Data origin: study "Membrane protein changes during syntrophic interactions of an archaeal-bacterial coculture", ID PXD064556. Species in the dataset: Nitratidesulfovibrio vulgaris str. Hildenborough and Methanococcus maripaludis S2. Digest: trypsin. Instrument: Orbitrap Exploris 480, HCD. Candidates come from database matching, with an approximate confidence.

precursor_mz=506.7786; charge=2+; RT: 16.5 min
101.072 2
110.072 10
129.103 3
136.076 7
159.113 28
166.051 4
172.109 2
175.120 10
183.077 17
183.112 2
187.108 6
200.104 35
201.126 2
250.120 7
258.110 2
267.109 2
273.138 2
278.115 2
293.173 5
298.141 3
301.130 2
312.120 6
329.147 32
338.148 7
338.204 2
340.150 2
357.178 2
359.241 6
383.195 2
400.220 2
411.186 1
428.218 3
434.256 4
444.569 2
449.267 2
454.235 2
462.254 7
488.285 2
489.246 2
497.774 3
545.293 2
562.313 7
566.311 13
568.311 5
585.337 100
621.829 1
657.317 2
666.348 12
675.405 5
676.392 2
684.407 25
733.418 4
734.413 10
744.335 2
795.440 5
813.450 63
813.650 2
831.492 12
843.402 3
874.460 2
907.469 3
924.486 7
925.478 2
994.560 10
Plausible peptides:
1) AQEVPEALR [secure]
Mods: none
Precursor mass error: +7.6 ppm
Protein: Small ribosomal subunit protein uS5 (rpsE, Q72CG3)
Position in protein: 50-58
Protein's organism: Nitratidesulfovibrio vulgaris
Order not shown by the fragments: A1-Q2, A7-L8
Assigned peaks: {"imm. Q": 101.072, "a2": 172.109, "y1": 175.120, "b2-17": 183.077, "b2": 200.104, "internal QE": 258.110, "y5^2": 293.173, "internal PEA": 298.141, "b3-17": 312.120, "b3": 329.147, "internal QEV": 357.178, "y3": 359.241, "a4": 400.220, "b4-17": 411.186, "b4": 428.218, "internal QEVP": 454.235, "y8-18^2": 462.254, "y4": 488.285, "precursor-18^2": 497.774, "y5-17": 568.311, "y5": 585.337, "y6": 684.407, "y7-18": 795.440, "y7": 813.450, "y8-17": 924.486}